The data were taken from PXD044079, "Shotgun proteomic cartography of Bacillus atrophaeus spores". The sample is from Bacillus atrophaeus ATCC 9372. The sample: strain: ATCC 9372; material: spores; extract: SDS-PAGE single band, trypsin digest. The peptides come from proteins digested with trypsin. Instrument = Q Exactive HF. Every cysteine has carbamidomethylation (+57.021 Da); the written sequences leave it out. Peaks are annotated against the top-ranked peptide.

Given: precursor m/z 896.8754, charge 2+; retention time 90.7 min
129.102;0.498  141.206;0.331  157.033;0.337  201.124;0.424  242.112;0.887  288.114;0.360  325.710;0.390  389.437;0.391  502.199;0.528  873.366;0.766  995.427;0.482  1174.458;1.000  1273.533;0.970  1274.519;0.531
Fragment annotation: 1174.458 -> y9 | 1273.533 -> y10 | 242.112 -> b3-H2O | 873.366 -> y7 | 502.199 -> b5-H2O | 129.102 -> y1-H2O
Sequence: TSAEMVDWYEEM[Oxidation]ASK, probability 60%
Precursor neutral mass: 1791.736 Da